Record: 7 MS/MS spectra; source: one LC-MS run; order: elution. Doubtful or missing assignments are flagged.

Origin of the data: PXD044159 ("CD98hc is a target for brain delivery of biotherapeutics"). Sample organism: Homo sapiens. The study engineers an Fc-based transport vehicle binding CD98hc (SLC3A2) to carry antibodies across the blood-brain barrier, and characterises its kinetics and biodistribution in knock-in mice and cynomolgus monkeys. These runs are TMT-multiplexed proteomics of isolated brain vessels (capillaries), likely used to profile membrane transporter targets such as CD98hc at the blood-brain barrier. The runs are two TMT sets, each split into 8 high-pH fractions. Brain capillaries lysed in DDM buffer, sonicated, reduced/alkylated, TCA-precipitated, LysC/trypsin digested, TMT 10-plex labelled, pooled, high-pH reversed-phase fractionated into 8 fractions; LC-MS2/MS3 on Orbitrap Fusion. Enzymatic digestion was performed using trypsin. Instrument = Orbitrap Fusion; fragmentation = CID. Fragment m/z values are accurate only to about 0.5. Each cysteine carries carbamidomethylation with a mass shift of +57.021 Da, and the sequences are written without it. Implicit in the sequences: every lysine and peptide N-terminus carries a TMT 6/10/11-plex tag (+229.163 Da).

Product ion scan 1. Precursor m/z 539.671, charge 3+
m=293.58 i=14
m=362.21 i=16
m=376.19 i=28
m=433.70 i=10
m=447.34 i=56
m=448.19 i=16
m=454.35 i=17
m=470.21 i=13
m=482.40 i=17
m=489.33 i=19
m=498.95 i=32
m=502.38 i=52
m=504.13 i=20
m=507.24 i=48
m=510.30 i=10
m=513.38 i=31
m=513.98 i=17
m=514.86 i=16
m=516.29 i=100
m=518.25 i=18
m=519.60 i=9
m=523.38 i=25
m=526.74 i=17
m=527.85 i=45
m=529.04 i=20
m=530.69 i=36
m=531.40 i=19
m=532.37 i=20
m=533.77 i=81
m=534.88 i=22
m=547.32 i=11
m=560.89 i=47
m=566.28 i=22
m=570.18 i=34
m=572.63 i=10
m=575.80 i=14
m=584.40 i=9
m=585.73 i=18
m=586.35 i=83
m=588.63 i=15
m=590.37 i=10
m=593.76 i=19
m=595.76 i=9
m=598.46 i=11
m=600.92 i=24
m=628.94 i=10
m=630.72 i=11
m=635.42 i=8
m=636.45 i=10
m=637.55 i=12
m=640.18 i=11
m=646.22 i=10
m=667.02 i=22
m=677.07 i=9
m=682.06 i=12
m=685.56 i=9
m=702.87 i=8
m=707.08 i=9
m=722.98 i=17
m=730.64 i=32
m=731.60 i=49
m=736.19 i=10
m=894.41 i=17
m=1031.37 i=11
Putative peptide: RVPQPSHPLK 0.95
Calculated mass: 1615.9928 Da
Ions assigned:
m=293.58 i=14 "?"
m=362.21 i=16 "?"
m=376.19 i=28 "y1"
m=433.70 i=10 "?"
m=447.34 i=56 "?"
m=448.19 i=16 "?"
m=454.35 i=17 "y6++"
m=470.21 i=13 "?"
m=482.40 i=17 "?"
m=489.33 i=19 "y2"
m=498.95 i=32 "?"
m=502.38 i=52 "?"
m=504.13 i=20 "?"
m=507.24 i=48 "?"
m=510.30 i=10 "?"
m=513.38 i=31 "?"
m=513.98 i=17 "?"
m=514.86 i=16 "?"
m=516.29 i=100 "b7++"
m=518.25 i=18 "y7++"
m=519.60 i=9 "?"
m=523.38 i=25 "?"
m=526.74 i=17 "?"
m=527.85 i=45 "?"
m=529.04 i=20 "?"
m=530.69 i=36 "?"
m=531.40 i=19 "?"
m=532.37 i=20 "?"
m=533.77 i=81 "precursor-H2O+++"
m=534.88 i=22 "?"
m=547.32 i=11 "?"
m=560.89 i=47 "?"
m=566.28 i=22 "?"
m=570.18 i=34 "?"
m=572.63 i=10 "?"
m=575.80 i=14 "?"
m=584.40 i=9 "?"
m=585.73 i=18 "?"
m=586.35 i=83 "y3"
m=588.63 i=15 "?"
m=590.37 i=10 "?"
m=593.76 i=19 "?"
m=595.76 i=9 "?"
m=598.46 i=11 "?"
m=600.92 i=24 "?"
m=628.94 i=10 "?"
m=630.72 i=11 "?"
m=635.42 i=8 "?"
m=636.45 i=10 "?"
m=637.55 i=12 "?"
m=640.18 i=11 "?"
m=646.22 i=10 "?"
m=667.02 i=22 "?"
m=677.07 i=9 "?"
m=682.06 i=12 "?"
m=685.56 i=9 "?"
m=702.87 i=8 "?"
m=707.08 i=9 "?"
m=722.98 i=17 "?"
m=730.64 i=32 "?"
m=731.60 i=49 "?"
m=736.19 i=10 "?"
m=894.41 i=17 "b6"
m=1031.37 i=11 "?"

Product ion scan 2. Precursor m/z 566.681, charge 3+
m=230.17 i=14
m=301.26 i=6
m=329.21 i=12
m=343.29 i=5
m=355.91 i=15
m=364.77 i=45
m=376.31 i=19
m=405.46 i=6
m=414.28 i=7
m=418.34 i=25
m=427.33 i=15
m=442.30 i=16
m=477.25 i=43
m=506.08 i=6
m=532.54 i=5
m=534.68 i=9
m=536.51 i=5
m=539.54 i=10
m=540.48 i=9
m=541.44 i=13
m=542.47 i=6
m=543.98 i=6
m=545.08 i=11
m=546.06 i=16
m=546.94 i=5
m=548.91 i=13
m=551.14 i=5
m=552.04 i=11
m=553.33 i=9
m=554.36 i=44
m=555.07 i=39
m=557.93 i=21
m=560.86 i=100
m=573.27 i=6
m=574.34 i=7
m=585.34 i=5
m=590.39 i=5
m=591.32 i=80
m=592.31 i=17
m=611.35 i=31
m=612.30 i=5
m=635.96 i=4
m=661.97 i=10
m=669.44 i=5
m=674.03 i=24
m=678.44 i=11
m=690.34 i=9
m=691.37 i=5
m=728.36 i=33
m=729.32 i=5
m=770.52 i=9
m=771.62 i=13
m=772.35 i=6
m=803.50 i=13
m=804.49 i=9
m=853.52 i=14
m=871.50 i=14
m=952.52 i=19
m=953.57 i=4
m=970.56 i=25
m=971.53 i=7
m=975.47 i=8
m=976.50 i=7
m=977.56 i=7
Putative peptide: IVLGGTTVHNTK 0.99
Calculated mass: 1697.0241 Da
Ions assigned:
m=230.17 i=14 "?"
m=301.26 i=6 "?"
m=329.21 i=12 "?"
m=343.29 i=5 "b1"
m=355.91 i=15 "?"
m=364.77 i=45 "y4++"
m=376.31 i=19 "y1"
m=405.46 i=6 "?"
m=414.28 i=7 "?"
m=418.34 i=25 "?"
m=427.33 i=15 "b7-H2O++"
m=442.30 i=16 "b2"
m=477.25 i=43 "y2"
m=506.08 i=6 "?"
m=532.54 i=5 "?"
m=534.68 i=9 "?"
m=536.51 i=5 "?"
m=539.54 i=10 "?"
m=540.48 i=9 "?"
m=541.44 i=13 "?"
m=542.47 i=6 "?"
m=543.98 i=6 "y8++"
m=545.08 i=11 "?"
m=546.06 i=16 "?"
m=546.94 i=5 "?"
m=548.91 i=13 "?"
m=551.14 i=5 "?"
m=552.04 i=11 "?"
m=553.33 i=9 "?"
m=554.36 i=44 "b9++"
m=555.07 i=39 "?"
m=557.93 i=21 "?"
m=560.86 i=100 "precursor-H2O+++"
m=573.27 i=6 "y3-H2O"
m=574.34 i=7 "y3-NH3"
m=585.34 i=5 "?"
m=590.39 i=5 "?"
m=591.32 i=80 "y3"
m=592.31 i=17 "y3 isotope"
m=611.35 i=31 "b10++"
m=612.30 i=5 "?"
m=635.96 i=4 "?"
m=661.97 i=10 "b11++"
m=669.44 i=5 "b5"
m=674.03 i=24 "?"
m=678.44 i=11 "y11++"
m=690.34 i=9 "?"
m=691.37 i=5 "?"
m=728.36 i=33 "y4"
m=729.32 i=5 "y4 isotope"
m=770.52 i=9 "b6"
m=771.62 i=13 "?"
m=772.35 i=6 "?"
m=803.50 i=13 "?"
m=804.49 i=9 "?"
m=853.52 i=14 "b7-H2O"
m=871.50 i=14 "b7"
m=952.52 i=19 "b8-H2O"
m=953.57 i=4 "b8-H2O isotope"
m=970.56 i=25 "b8"
m=971.53 i=7 "b8 isotope"
m=975.47 i=8 "?"
m=976.50 i=7 "?"
m=977.56 i=7 "?"

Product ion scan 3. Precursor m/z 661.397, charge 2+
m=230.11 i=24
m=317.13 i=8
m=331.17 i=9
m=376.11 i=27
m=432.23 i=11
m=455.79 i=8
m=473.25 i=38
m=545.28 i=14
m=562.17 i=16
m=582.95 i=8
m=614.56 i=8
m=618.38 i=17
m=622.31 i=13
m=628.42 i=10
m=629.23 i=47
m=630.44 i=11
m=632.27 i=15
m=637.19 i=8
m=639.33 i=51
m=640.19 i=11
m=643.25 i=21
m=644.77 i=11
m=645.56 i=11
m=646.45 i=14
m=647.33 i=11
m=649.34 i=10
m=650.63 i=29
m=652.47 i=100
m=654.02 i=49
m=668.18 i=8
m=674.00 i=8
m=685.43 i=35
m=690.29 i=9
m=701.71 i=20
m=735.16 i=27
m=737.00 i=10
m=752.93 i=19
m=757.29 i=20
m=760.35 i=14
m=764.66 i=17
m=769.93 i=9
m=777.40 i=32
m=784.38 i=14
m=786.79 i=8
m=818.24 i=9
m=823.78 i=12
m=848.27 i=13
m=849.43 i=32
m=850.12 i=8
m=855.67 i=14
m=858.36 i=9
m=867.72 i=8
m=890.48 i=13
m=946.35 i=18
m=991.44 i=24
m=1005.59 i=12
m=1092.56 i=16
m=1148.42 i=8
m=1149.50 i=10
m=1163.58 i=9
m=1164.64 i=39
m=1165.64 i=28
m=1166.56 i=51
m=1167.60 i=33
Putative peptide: TTLSQWK 0.90; alternatively TITSQWK 0.05
Calculated mass: 1320.7807 Da
Ions assigned, assuming the first:
m=230.11 i=24 "?"
m=317.13 i=8 "?"
m=331.17 i=9 "b1"
m=376.11 i=27 "y1"
m=432.23 i=11 "b2"
m=455.79 i=8 "?"
m=473.25 i=38 "?"
m=545.28 i=14 "b3"
m=562.17 i=16 "y2"
m=582.95 i=8 "?"
m=614.56 i=8 "?"
m=618.38 i=17 "?"
m=622.31 i=13 "?"
m=628.42 i=10 "?"
m=629.23 i=47 "?"
m=630.44 i=11 "?"
m=632.27 i=15 "b4"
m=637.19 i=8 "?"
m=639.33 i=51 "?"
m=640.19 i=11 "?"
m=643.25 i=21 "?"
m=644.77 i=11 "?"
m=645.56 i=11 "?"
m=646.45 i=14 "?"
m=647.33 i=11 "?"
m=649.34 i=10 "?"
m=650.63 i=29 "?"
m=652.47 i=100 "precursor-H2O++"
m=654.02 i=49 "?"
m=668.18 i=8 "?"
m=674.00 i=8 "?"
m=685.43 i=35 "?"
m=690.29 i=9 "y3"
m=701.71 i=20 "?"
m=735.16 i=27 "?"
m=737.00 i=10 "?"
m=752.93 i=19 "?"
m=757.29 i=20 "?"
m=760.35 i=14 "b5"
m=764.66 i=17 "?"
m=769.93 i=9 "?"
m=777.40 i=32 "y4"
m=784.38 i=14 "?"
m=786.79 i=8 "?"
m=818.24 i=9 "?"
m=823.78 i=12 "?"
m=848.27 i=13 "?"
m=849.43 i=32 "?"
m=850.12 i=8 "?"
m=855.67 i=14 "?"
m=858.36 i=9 "?"
m=867.72 i=8 "?"
m=890.48 i=13 "y5"
m=946.35 i=18 "b6"
m=991.44 i=24 "y6"
m=1005.59 i=12 "?"
m=1092.56 i=16 "?"
m=1148.42 i=8 "?"
m=1149.50 i=10 "?"
m=1163.58 i=9 "?"
m=1164.64 i=39 "?"
m=1165.64 i=28 "?"
m=1166.56 i=51 "?"
m=1167.60 i=33 "?"

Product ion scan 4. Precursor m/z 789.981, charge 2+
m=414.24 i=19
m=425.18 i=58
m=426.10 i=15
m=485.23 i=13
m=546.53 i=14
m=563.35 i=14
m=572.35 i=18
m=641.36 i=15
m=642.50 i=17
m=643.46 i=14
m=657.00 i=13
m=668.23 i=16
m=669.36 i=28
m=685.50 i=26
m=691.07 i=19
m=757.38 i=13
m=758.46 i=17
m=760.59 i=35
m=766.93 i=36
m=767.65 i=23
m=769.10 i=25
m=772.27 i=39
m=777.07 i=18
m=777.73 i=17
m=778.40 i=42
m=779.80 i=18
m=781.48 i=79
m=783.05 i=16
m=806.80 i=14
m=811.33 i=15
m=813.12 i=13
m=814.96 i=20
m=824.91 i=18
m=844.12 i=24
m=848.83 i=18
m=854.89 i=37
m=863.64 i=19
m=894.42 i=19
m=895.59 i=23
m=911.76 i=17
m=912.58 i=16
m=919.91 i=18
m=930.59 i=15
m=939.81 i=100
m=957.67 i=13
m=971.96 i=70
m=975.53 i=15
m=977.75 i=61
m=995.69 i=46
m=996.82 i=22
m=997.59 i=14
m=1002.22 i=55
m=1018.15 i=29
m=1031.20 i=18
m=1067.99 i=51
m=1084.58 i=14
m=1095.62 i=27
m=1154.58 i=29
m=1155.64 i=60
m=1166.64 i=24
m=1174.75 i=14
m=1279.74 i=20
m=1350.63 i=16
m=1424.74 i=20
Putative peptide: ALASILLQDHIR 0.90
Calculated mass: 1577.9456 Da
Ions assigned:
m=414.24 i=19 "b2"
m=425.18 i=58 "y3"
m=426.10 i=15 "y3 isotope"
m=485.23 i=13 "b3"
m=546.53 i=14 "?"
m=563.35 i=14 "?"
m=572.35 i=18 "b4"
m=641.36 i=15 "?"
m=642.50 i=17 "?"
m=643.46 i=14 "?"
m=657.00 i=13 "?"
m=668.23 i=16 "y5"
m=669.36 i=28 "?"
m=685.50 i=26 "b5"
m=691.07 i=19 "?"
m=757.38 i=13 "?"
m=758.46 i=17 "?"
m=760.59 i=35 "?"
m=766.93 i=36 "?"
m=767.65 i=23 "?"
m=769.10 i=25 "?"
m=772.27 i=39 "?"
m=777.07 i=18 "?"
m=777.73 i=17 "?"
m=778.40 i=42 "?"
m=779.80 i=18 "?"
m=781.48 i=79 "?"
m=783.05 i=16 "?"
m=806.80 i=14 "?"
m=811.33 i=15 "?"
m=813.12 i=13 "?"
m=814.96 i=20 "?"
m=824.91 i=18 "?"
m=844.12 i=24 "?"
m=848.83 i=18 "?"
m=854.89 i=37 "?"
m=863.64 i=19 "?"
m=894.42 i=19 "y7"
m=895.59 i=23 "?"
m=911.76 i=17 "b7"
m=912.58 i=16 "?"
m=919.91 i=18 "?"
m=930.59 i=15 "?"
m=939.81 i=100 "?"
m=957.67 i=13 "?"
m=971.96 i=70 "?"
m=975.53 i=15 "?"
m=977.75 i=61 "?"
m=995.69 i=46 "?"
m=996.82 i=22 "?"
m=997.59 i=14 "?"
m=1002.22 i=55 "?"
m=1018.15 i=29 "?"
m=1031.20 i=18 "?"
m=1067.99 i=51 "?"
m=1084.58 i=14 "?"
m=1095.62 i=27 "?"
m=1154.58 i=29 "b9"
m=1155.64 i=60 "?"
m=1166.64 i=24 "?"
m=1174.75 i=14 "?"
m=1279.74 i=20 "?"
m=1350.63 i=16 "?"
m=1424.74 i=20 "?"

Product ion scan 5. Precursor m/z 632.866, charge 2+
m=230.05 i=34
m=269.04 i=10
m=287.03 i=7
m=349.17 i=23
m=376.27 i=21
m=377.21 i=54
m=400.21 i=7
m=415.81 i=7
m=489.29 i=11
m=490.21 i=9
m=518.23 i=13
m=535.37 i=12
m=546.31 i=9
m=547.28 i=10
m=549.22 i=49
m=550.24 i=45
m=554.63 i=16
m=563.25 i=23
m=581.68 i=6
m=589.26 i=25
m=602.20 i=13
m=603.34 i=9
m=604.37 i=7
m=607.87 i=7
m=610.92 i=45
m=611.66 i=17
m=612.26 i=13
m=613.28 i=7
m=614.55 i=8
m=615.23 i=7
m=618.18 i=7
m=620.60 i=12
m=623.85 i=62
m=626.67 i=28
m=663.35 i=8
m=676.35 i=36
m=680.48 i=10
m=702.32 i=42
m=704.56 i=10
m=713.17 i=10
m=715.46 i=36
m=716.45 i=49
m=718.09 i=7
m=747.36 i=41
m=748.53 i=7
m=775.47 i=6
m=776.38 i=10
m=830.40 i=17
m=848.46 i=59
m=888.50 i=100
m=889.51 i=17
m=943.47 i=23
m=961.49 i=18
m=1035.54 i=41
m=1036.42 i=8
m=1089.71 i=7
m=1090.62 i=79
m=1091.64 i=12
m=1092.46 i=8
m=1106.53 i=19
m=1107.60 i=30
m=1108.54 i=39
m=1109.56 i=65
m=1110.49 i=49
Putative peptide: FLLDGAPFR 0.75; alternatively none of these 0.25
Ions assigned:
m=230.05 i=34 "?"
m=269.04 i=10 "?"
m=287.03 i=7 "?"
m=349.17 i=23 "a1"
m=376.27 i=21 "?"
m=377.21 i=54 "b1"
m=400.21 i=7 "?"
m=415.81 i=7 "?"
m=489.29 i=11 "?"
m=490.21 i=9 "?"
m=518.23 i=13 "?"
m=535.37 i=12 "?"
m=546.31 i=9 "?"
m=547.28 i=10 "y5"
m=549.22 i=49 "?"
m=550.24 i=45 "?"
m=554.63 i=16 "?"
m=563.25 i=23 "?"
m=581.68 i=6 "?"
m=589.26 i=25 "?"
m=602.20 i=13 "?"
m=603.34 i=9 "?"
m=604.37 i=7 "?"
m=607.87 i=7 "?"
m=610.92 i=45 "?"
m=611.66 i=17 "?"
m=612.26 i=13 "?"
m=613.28 i=7 "?"
m=614.55 i=8 "?"
m=615.23 i=7 "?"
m=618.18 i=7 "?"
m=620.60 i=12 "?"
m=623.85 i=62 "precursor-H2O++"
m=626.67 i=28 "?"
m=663.35 i=8 "?"
m=676.35 i=36 "?"
m=680.48 i=10 "?"
m=702.32 i=42 "?"
m=704.56 i=10 "?"
m=713.17 i=10 "?"
m=715.46 i=36 "?"
m=716.45 i=49 "?"
m=718.09 i=7 "?"
m=747.36 i=41 "?"
m=748.53 i=7 "?"
m=775.47 i=6 "?"
m=776.38 i=10 "?"
m=830.40 i=17 "?"
m=848.46 i=59 "?"
m=888.50 i=100 "y8"
m=889.51 i=17 "y8 isotope"
m=943.47 i=23 "b7"
m=961.49 i=18 "?"
m=1035.54 i=41 "?"
m=1036.42 i=8 "?"
m=1089.71 i=7 "?"
m=1090.62 i=79 "b8"
m=1091.64 i=12 "b8 isotope"
m=1092.46 i=8 "?"
m=1106.53 i=19 "?"
m=1107.60 i=30 "?"
m=1108.54 i=39 "?"
m=1109.56 i=65 "?"
m=1110.49 i=49 "?"

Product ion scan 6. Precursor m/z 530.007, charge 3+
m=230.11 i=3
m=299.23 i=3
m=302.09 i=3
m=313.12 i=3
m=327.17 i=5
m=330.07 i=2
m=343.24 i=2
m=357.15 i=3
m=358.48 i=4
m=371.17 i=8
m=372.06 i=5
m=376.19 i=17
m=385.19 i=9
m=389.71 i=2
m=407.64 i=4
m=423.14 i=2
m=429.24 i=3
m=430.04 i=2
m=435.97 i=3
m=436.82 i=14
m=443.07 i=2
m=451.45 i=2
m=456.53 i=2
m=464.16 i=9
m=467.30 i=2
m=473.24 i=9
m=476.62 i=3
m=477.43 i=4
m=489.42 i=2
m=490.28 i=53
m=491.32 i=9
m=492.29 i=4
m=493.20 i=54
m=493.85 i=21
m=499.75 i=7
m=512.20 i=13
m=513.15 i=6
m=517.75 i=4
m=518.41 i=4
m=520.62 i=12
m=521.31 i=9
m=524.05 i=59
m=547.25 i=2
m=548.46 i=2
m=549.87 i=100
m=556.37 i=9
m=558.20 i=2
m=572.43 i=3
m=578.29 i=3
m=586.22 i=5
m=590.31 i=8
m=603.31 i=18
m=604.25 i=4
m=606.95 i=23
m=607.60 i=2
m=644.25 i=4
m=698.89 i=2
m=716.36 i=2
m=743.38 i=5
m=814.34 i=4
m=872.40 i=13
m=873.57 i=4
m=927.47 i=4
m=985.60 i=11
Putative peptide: STILVELINK 0.99
Calculated mass: 1587.0013 Da
Ions assigned:
m=230.11 i=3 "?"
m=299.23 i=3 "?"
m=302.09 i=3 "y3++"
m=313.12 i=3 "?"
m=327.17 i=5 "?"
m=330.07 i=2 "?"
m=343.24 i=2 "?"
m=357.15 i=3 "?"
m=358.48 i=4 "?"
m=371.17 i=8 "?"
m=372.06 i=5 "?"
m=376.19 i=17 "y1"
m=385.19 i=9 "?"
m=389.71 i=2 "?"
m=407.64 i=4 "?"
m=423.14 i=2 "y5++"
m=429.24 i=3 "?"
m=430.04 i=2 "?"
m=435.97 i=3 "?"
m=436.82 i=14 "b6++"
m=443.07 i=2 "?"
m=451.45 i=2 "?"
m=456.53 i=2 "?"
m=464.16 i=9 "?"
m=467.30 i=2 "?"
m=473.24 i=9 "y2-NH3 or y6++"
m=476.62 i=3 "?"
m=477.43 i=4 "?"
m=489.42 i=2 "?"
m=490.28 i=53 "y2"
m=491.32 i=9 "y2 isotope"
m=492.29 i=4 "?"
m=493.20 i=54 "b7++"
m=493.85 i=21 "?"
m=499.75 i=7 "?"
m=512.20 i=13 "?"
m=513.15 i=6 "?"
m=517.75 i=4 "?"
m=518.41 i=4 "?"
m=520.62 i=12 "?"
m=521.31 i=9 "?"
m=524.05 i=59 "precursor-H2O+++"
m=547.25 i=2 "?"
m=548.46 i=2 "?"
m=549.87 i=100 "b8++"
m=556.37 i=9 "?"
m=558.20 i=2 "?"
m=572.43 i=3 "?"
m=578.29 i=3 "?"
m=586.22 i=5 "?"
m=590.31 i=8 "?"
m=603.31 i=18 "y3"
m=604.25 i=4 "y3 isotope"
m=606.95 i=23 "b9++"
m=607.60 i=2 "?"
m=644.25 i=4 "b4"
m=698.89 i=2 "?"
m=716.36 i=2 "y4"
m=743.38 i=5 "b5"
m=814.34 i=4 "?"
m=872.40 i=13 "b6"
m=873.57 i=4 "b6 isotope"
m=927.47 i=4 "y6-NH3"
m=985.60 i=11 "b7"

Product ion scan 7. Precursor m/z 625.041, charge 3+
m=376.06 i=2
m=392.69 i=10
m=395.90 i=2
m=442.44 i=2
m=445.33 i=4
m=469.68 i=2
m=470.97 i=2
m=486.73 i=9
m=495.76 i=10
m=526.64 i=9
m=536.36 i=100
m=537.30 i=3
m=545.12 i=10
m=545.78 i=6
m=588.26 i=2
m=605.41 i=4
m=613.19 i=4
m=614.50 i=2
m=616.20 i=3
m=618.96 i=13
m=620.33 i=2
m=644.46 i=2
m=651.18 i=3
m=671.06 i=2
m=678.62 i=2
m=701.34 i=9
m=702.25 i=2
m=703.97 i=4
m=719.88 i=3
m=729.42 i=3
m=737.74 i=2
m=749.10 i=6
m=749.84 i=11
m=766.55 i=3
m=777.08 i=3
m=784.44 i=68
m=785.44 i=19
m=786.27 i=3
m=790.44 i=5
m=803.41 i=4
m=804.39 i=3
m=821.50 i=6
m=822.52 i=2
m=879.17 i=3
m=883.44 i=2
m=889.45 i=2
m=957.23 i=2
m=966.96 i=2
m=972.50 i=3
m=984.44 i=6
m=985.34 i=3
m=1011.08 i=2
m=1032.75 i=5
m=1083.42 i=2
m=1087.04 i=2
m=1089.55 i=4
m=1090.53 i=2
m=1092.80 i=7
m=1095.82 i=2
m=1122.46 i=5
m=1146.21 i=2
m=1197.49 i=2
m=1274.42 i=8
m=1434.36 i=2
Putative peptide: AGYVGLVTVPVATLAGR 0.90
Calculated mass: 1872.1036 Da
Ions assigned:
m=376.06 i=2 "?"
m=392.69 i=10 "y8++"
m=395.90 i=2 "?"
m=442.44 i=2 "y9++"
m=445.33 i=4 "?"
m=469.68 i=2 "?"
m=470.97 i=2 "?"
m=486.73 i=9 "b8-H2O++"
m=495.76 i=10 "b8++"
m=526.64 i=9 "?"
m=536.36 i=100 "b9-H2O++"
m=537.30 i=3 "?"
m=545.12 i=10 "b9++"
m=545.78 i=6 "?"
m=588.26 i=2 "y6"
m=605.41 i=4 "?"
m=613.19 i=4 "?"
m=614.50 i=2 "?"
m=616.20 i=3 "?"
m=618.96 i=13 "?"
m=620.33 i=2 "b4"
m=644.46 i=2 "?"
m=651.18 i=3 "?"
m=671.06 i=2 "?"
m=678.62 i=2 "?"
m=701.34 i=9 "?"
m=702.25 i=2 "?"
m=703.97 i=4 "?"
m=719.88 i=3 "?"
m=729.42 i=3 "b13++"
m=737.74 i=2 "?"
m=749.10 i=6 "?"
m=749.84 i=11 "y15-NH3++ or y15-H2O++"
m=766.55 i=3 "?"
m=777.08 i=3 "?"
m=784.44 i=68 "y8"
m=785.44 i=19 "y8 isotope"
m=786.27 i=3 "?"
m=790.44 i=5 "b6"
m=803.41 i=4 "?"
m=804.39 i=3 "?"
m=821.50 i=6 "b15++"
m=822.52 i=2 "?"
m=879.17 i=3 "?"
m=883.44 i=2 "y9"
m=889.45 i=2 "b7"
m=957.23 i=2 "?"
m=966.96 i=2 "?"
m=972.50 i=3 "b8-H2O"
m=984.44 i=6 "y10"
m=985.34 i=3 "y10 isotope"
m=1011.08 i=2 "?"
m=1032.75 i=5 "?"
m=1083.42 i=2 "?"
m=1087.04 i=2 "?"
m=1089.55 i=4 "b9"
m=1090.53 i=2 "b9 isotope"
m=1092.80 i=7 "?"
m=1095.82 i=2 "?"
m=1122.46 i=5 "?"
m=1146.21 i=2 "?"
m=1197.49 i=2 "?"
m=1274.42 i=8 "?"
m=1434.36 i=2 "?"